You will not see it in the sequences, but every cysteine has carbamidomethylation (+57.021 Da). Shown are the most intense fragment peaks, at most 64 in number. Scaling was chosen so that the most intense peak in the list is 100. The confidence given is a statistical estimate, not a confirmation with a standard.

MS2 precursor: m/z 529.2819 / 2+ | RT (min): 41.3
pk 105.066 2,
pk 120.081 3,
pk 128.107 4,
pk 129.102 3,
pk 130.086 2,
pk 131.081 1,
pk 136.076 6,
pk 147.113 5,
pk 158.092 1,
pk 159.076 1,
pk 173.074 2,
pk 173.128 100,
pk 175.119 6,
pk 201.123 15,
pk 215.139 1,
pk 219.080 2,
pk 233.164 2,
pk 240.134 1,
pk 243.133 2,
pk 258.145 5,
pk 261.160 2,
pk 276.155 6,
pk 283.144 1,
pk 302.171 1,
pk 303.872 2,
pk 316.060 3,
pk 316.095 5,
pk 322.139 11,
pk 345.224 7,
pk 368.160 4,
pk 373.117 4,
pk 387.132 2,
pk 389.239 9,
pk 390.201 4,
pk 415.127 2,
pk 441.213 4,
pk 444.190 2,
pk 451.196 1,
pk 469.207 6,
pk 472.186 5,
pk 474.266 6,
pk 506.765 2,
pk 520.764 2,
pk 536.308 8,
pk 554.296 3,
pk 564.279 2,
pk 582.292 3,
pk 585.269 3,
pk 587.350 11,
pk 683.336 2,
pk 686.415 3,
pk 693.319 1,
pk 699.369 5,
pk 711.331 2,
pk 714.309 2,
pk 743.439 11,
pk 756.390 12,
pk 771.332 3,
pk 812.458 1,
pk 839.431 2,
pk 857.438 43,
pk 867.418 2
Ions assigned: 147.11 [y1 +K], 276.16 [y2 +E], 389.24 [y3 +L], 536.31 [y4 +F], 699.37 [y5 +Y], 756.39 [y6 +G], 857.44 [y7 +T], 201.12 [b2 +SI], 302.17 [b3 +T], 129.10 [y1-H2O], 130.09 [y1-NH3], 258.15 [y2-H2O], 839.43 [y7-H2O], 173.13 [a2], 520.76 [prec-NH3^2], 131.08 [int. TG-CO], 159.08 [int. TG], 215.14 [int. IT], 233.16 [int. FL-CO], 243.13 [int. LE], 261.16 [int. FL], 322.14 [int. TGY], 368.16 [int. GYF], 390.20 [int. FLE], 469.21 [int. TGYF], 120.08 [Imm-F], 136.08 [Imm-Y]
Best candidate: SITGYFLEK (0.99)
Modified residues: none; Theoretical neutral mass: 1056.5492 Da; Explained intensity: 70%; Cleavages seen: 7 of 8; From protein: Titin (TTN, Q8WZ42)

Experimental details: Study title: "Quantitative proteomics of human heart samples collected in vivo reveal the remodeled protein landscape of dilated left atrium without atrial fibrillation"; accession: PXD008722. Organism(s): Homo sapiens. Sample conditions: material: right atrium biopsy; clinical group: mitral valve regurgitation; fraction: 9. The digest was prepared with trypsin. MS2 spectra: HCD, acquired on Q Exactive.